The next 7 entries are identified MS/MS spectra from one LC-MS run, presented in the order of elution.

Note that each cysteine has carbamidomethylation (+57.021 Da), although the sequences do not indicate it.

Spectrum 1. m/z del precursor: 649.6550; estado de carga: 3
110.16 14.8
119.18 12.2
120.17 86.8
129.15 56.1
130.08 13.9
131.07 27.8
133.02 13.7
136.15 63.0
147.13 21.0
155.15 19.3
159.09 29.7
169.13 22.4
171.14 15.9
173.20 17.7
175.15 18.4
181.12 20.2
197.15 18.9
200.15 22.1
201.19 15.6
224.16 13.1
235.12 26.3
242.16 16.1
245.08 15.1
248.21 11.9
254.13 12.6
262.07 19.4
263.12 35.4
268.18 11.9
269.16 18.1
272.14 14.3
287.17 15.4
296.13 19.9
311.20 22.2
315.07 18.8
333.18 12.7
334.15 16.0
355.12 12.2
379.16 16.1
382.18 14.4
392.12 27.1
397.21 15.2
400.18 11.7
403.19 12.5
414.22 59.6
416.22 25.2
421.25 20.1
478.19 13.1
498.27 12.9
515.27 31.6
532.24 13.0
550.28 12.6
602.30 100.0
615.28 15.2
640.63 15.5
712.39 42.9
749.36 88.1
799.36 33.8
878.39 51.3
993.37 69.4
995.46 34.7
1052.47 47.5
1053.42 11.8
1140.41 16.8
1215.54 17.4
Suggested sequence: AGASLATCYGPVSPHVMTK 99%
Modified residues: only the fixed ones; Molecular formula: C84H135N23O26S2; Precursor mass error: +2.1 ppm; Matched intensity: 30%; Stretches of unproven order: A1-A3, A6-C8, P11-V12
Peak assignments: 147.13 = y(1), 248.21 = y(2), 379.16 = y(3), 478.19 = y(4), 615.28 = y(5), 712.39 = y(6), 799.36 = y(7), 995.46 = y(9), 498.27 = y(9)^2+, 1052.47 = y(10), 1215.54 = y(11), 200.15 = b(3), 287.17 = b(4), 400.18 = b(5), 269.16 = b(4)-18, 382.18 = b(5)-18, 129.15 = b(2) or y(1)-18, 110.16 = immonium H, 136.15 = immonium Y, 1053.42 = y(10) iso1

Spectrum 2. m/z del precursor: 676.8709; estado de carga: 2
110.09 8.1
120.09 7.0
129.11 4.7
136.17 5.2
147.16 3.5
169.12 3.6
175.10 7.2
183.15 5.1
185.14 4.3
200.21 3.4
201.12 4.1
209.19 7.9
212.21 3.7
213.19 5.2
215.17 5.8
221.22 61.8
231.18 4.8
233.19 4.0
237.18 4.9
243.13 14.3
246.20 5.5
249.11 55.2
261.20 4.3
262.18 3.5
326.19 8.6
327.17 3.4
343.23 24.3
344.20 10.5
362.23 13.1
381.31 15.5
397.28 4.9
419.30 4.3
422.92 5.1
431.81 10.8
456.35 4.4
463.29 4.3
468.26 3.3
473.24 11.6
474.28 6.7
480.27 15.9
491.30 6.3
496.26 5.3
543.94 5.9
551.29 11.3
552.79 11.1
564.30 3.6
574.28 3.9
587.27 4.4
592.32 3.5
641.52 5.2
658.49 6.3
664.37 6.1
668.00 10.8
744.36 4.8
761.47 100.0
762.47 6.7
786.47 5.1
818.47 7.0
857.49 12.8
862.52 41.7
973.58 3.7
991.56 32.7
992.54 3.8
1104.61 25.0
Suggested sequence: TFLETPLAHPAR 99%
Modified residues: none; Molecular formula: C62H97N17O17; Precursor mass error: +1.8 ppm; Matched intensity: 74%; Stretches of unproven order: T1-F2
Peak assignments: 175.10 = y(1), 246.20 = y(2), 343.23 = y(3), 480.27 = y(4), 551.29 = y(5), 664.37 = y(6), 761.47 = y(7), 381.31 = y(7)^2+, 862.52 = y(8), 431.81 = y(8)^2+, 991.56 = y(9), 496.26 = y(9)^2+, 1104.61 = y(10), 552.79 = y(10)^2+, 249.11 = b(2), 362.23 = b(3), 491.30 = b(4), 592.32 = b(5), 326.19 = y(3)-17, 744.36 = y(7)-17, 973.58 = y(9)-18, 231.18 = b(2)-18, 473.24 = b(4)-18, 574.28 = b(5)-18, 221.22 = a(2), 564.30 = a(5), 668.00 = p-18^2+, 110.09 = immonium H, 120.09 = immonium F, 762.47 = y(7) iso1

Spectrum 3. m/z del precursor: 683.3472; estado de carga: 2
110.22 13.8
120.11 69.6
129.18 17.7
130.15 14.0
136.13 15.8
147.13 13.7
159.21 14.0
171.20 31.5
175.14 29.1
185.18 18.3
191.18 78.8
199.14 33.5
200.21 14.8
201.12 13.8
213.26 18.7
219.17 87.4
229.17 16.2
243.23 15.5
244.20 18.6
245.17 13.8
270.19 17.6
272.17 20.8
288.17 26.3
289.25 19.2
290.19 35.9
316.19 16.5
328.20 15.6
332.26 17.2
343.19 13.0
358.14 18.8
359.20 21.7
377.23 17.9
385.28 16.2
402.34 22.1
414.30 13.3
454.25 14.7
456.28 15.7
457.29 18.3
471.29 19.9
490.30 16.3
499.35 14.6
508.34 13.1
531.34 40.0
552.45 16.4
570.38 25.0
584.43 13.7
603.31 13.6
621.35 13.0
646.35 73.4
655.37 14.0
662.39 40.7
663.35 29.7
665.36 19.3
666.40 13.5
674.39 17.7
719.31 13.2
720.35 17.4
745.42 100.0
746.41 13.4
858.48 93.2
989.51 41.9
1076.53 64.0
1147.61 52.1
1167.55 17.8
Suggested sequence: AFASMLVDEINR 99%
Modified residues: none; Molecular formula: C59H96N16O19S; Precursor mass error: +2.9 ppm; Matched intensity: 57%; Stretches of unproven order: A1-F2, I10-N11
Peak assignments: 175.14 = y(1), 402.34 = y(3), 531.34 = y(4), 646.35 = y(5), 745.42 = y(6), 858.48 = y(7), 989.51 = y(8), 1076.53 = y(9), 1147.61 = y(10), 219.17 = b(2), 290.19 = b(3), 377.23 = b(4), 508.34 = b(5), 621.35 = b(6), 720.35 = b(7), 385.28 = y(3)-17, 359.20 = b(4)-18, 490.30 = b(5)-18, 603.31 = b(6)-18, 191.18 = a(2), 272.17 = b(3)-18 or y(2)-17, 674.39 = p-18^2+, 120.11 = immonium F, 746.41 = y(6) iso1

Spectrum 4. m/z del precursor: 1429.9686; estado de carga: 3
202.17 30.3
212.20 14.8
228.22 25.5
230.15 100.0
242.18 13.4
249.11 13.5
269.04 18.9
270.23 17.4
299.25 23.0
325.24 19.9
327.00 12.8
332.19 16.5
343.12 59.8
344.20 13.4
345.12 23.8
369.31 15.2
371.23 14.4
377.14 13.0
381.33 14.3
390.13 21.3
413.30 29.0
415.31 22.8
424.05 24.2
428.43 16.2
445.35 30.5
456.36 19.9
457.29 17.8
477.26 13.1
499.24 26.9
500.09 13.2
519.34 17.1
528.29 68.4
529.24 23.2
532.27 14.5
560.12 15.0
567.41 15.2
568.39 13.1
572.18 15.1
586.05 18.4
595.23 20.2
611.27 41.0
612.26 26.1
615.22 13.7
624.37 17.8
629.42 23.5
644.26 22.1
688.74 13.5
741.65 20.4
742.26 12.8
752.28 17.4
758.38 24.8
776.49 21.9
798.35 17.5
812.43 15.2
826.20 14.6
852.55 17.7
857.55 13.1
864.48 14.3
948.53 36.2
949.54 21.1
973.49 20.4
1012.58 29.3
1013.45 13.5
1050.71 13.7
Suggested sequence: NDINATFGSAPSIDLYNNYHPEYFAFGGAEPYQM(ox)NESK 90%
Modified residues: oxidation on M34; Molecular formula: C192H267N47O64S; Precursor mass error: +0.8 ppm; Matched intensity: 37%; Stretches of unproven order: N1-D2, N4-A5, G8-E30, P31-Y32, N35-K38
Peak assignments: 477.26 = y(4), 624.37 = y(5), 752.28 = y(6), 1012.58 = y(8), 230.15 = b(2), 343.12 = b(3), 528.29 = b(5), 629.42 = b(6), 776.49 = b(7), 212.20 = b(2)-18, 325.24 = b(3)-18, 611.27 = b(6)-18, 973.49 = b(10)-18, 202.17 = a(2), 529.24 = b(5) iso1, 1013.45 = y(8) iso1

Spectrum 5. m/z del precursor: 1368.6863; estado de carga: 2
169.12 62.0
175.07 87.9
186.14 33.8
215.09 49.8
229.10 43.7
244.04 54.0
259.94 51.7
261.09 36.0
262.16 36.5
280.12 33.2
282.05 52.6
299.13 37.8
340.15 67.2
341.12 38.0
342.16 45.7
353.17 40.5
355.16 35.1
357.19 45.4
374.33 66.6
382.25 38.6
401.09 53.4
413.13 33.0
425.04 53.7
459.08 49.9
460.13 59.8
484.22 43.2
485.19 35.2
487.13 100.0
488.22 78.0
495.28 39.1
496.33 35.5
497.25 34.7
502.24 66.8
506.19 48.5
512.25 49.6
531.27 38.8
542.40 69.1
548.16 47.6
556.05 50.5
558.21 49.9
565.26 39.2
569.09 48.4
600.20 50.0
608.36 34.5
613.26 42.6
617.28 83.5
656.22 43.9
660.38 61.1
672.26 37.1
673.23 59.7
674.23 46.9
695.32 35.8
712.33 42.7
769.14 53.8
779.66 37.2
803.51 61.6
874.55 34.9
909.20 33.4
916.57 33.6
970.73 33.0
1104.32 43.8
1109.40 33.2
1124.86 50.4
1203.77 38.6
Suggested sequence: SGDIDPAIIFHLHDTLGMSVDQINK 90%
Modified residues: none; Molecular formula: C120H190N32O39S; Precursor mass error: -0.3 ppm; Matched intensity: 16%; Stretches of unproven order: S1-D3, I4-A7, I9-M18, S19-V20, I23-K25
Peak assignments: 374.33 = y(3), 502.24 = y(4), 617.28 = y(5), 803.51 = y(7), 259.94 = b(3), 656.22 = b(7), 769.14 = b(8), 484.22 = y(4)-18, 355.16 = b(4)-18

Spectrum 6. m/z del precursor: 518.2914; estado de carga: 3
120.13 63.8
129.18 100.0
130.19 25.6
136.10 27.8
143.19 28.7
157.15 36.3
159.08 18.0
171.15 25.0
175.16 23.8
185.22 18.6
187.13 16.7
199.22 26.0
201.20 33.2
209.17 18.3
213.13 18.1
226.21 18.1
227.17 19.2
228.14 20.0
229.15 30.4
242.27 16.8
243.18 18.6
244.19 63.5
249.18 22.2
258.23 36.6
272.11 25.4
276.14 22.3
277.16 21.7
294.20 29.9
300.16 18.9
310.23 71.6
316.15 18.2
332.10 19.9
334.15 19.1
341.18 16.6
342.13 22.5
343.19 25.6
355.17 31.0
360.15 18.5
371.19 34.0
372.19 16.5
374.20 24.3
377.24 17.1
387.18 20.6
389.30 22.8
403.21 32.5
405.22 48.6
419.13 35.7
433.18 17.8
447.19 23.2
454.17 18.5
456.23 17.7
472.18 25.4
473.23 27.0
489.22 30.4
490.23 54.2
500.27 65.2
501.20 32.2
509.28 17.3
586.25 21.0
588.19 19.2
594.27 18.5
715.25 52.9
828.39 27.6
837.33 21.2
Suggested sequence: GVDLLNIIEQDVPK 99%
Modified residues: none; Molecular formula: C69H117N17O23; Precursor mass error: +1.0 ppm; Matched intensity: 21%; Stretches of unproven order: G1-V2, L4-I7, Q10-D11, P13-K14
Peak assignments: 244.19 = y(2), 343.19 = y(3), 586.25 = y(5), 715.25 = y(6), 828.39 = y(7), 157.15 = b(2), 272.11 = b(3), 226.21 = y(2)-18, 594.27 = b(6)-18, 129.18 = a(2) or y(1)-18

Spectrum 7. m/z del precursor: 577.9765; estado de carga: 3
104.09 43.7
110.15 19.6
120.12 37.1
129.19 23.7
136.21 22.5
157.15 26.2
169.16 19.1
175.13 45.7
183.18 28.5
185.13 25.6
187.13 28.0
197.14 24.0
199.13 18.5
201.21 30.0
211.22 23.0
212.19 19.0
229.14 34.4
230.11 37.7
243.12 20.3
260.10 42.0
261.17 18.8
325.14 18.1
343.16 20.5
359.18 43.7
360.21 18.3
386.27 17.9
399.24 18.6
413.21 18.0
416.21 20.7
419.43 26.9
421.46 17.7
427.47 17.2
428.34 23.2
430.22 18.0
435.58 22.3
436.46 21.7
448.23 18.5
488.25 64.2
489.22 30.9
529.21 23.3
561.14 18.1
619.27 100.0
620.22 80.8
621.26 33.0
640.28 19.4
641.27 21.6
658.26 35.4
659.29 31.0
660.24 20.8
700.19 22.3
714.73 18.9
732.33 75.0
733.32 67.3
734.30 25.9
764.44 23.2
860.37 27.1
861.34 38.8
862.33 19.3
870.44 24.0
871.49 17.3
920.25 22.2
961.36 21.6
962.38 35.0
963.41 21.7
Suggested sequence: MQTSPLLTQLMEALR 99%
Modified residues: none; Molecular formula: C74H130N20O23S2; Precursor mass error: +1.0 ppm; Matched intensity: 31%; Stretches of unproven order: M1-Q2, T3-S4, P5-L6, A13-L14
Peak assignments: 175.13 = y(1), 359.18 = y(3), 488.25 = y(4), 619.27 = y(5), 732.33 = y(6), 860.37 = y(7), 961.36 = y(8), 260.10 = b(2), 448.23 = b(4), 658.26 = b(6), 386.27 = b(7)^2+, 640.28 = b(6)-18, 641.27 = b(6)-17, 104.09 = immonium M

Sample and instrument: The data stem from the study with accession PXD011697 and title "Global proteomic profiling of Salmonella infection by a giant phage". The sample under study is from Salmonella phage SPN3US. Digestion enzyme: trypsin. Instrument: Orbitrap Fusion Lumos. Fragment masses are of low resolution, good to about 0.5 m/z.